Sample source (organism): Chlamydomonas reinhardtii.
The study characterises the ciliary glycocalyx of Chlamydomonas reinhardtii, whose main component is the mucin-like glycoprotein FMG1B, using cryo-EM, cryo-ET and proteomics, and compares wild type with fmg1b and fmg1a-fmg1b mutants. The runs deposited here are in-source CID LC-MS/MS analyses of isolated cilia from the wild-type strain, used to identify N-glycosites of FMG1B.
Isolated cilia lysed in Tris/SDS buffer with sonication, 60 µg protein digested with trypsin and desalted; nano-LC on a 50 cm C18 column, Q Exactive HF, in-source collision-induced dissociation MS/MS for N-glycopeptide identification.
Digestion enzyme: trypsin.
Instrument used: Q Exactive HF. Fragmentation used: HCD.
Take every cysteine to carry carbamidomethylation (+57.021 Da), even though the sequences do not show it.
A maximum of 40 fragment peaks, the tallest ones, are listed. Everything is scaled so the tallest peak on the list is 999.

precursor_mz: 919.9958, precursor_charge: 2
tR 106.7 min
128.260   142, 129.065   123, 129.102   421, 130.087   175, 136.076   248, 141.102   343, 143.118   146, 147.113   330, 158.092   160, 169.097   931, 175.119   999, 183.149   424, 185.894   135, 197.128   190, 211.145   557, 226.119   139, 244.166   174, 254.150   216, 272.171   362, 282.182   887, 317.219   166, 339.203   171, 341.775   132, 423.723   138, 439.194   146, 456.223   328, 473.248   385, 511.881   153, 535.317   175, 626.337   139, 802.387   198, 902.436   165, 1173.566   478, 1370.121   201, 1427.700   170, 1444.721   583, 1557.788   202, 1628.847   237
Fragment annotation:
m/z 175.12: y1 +R
m/z 473.25: y4 +PSN
m/z 802.39: y8
m/z 1173.57: y12
m/z 1444.72: y15 +GTI
m/z 1557.79: y16 +I
m/z 1628.85: y17 +A
m/z 211.15: b2 +LP
m/z 282.18: b3 +A
m/z 158.09: y1-NH3
m/z 456.22: y4-NH3
m/z 1427.70: y15-NH3
m/z 535.32: b6-H2O
m/z 183.15: a2
m/z 129.07: int(GA)
m/z 141.10: int(PA-CO)
m/z 169.10: int(PA)
m/z 226.12: int(GAP)
m/z 339.20: int(PAIG)
ID: LPAIGTINSGINSGAPSNR - 90%
Modified residues: none | Chemical formula: C77H131N25O27 | Precursor mass error: +6.8 ppm | Bond coverage: 7 of 18 | Protein: Uncharacterized protein (CHLRE_07g350350v5, A8IU61) | Neutral mass: 1837.977 Da | Residues whose order the peaks leave open: L1-P2, G5-I7, N8-I11, N12-A15, P16-N18